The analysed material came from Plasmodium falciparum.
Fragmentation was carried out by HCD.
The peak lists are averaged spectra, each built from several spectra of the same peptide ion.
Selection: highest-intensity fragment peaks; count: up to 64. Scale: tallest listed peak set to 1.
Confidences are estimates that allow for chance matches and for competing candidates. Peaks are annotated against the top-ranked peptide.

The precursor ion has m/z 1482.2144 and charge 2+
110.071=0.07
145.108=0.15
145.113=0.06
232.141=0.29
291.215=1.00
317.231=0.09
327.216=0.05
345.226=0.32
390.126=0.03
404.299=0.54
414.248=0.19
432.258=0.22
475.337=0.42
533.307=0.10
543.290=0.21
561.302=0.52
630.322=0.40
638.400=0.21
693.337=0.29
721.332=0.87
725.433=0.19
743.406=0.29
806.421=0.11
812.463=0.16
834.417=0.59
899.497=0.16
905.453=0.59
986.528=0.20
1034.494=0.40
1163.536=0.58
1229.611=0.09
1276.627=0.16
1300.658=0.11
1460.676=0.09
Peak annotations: 291.215 y1 | 404.299 y2 | 475.337 y3 | 638.400 y4 | 725.433 y5 | 812.463 y6 | 899.497 y7 | 986.528 y8 | 1229.611 y10 | 1300.658 y11 | 1460.676 y12 | 232.141 b1 | 345.226 b2 | 432.258 b3 | 561.302 b4 | 721.332 b5 | 834.417 b6 | 905.453 b7 | 1034.494 b8 | 1163.536 b9 | 1276.627 b10 | 327.216 b2-H2O | 414.248 b3-H2O | 543.290 b4-H2O | 317.231 a2 | 533.307 a4 | 693.337 a5 | 806.421 a6 | 145.108 intact tag
Peptide candidates:
  (+144.10)-SISEC(+57.02)LAEEIINC(+57.02)ANESSSSYAIK(+144.10) (99%)
Monoisotopic mass: 2962.4143 Da; Bonds covered: 21 of 23; Stretches of unproven order: I11-N12, N15-E16